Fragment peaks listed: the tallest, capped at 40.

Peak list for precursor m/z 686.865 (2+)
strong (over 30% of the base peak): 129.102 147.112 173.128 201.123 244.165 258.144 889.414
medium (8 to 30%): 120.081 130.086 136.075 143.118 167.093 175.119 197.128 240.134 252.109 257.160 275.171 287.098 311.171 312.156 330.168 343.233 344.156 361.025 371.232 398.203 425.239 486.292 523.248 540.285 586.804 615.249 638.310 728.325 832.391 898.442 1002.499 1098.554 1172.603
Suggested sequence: SIGLIGH(cam)TFDQK, probability 0.85
Mods: carbamidomethylation on H7; Molecular formula: C61H97N17O19; Calculated monoisotopic mass: 1371.7147 Da; Measured neutral mass: 1371.715 Da; Order not shown by the fragments: S1-I2, T8-D10
Peaks accounted for: 120.081 (F immonium); 129.102 (y1-H2O); 130.086 (y1-NH3); 147.112 (y1); 173.128 (a2); 201.123 (b2); 240.134 (b3-H2O); 252.109 (internal GH(cam)); 257.160 (y2-H2O); 258.144 (b3); 275.171 (y2); 586.804 (y10^2); 638.310 (y5); 832.391 (y6); 889.414 (y7); 1002.499 (y8); 1098.554 (b10); 1172.603 (y10)

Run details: Sample organism: Arabidopsis thaliana. Digestion was done with trypsin. Instrument: LTQ, HCD.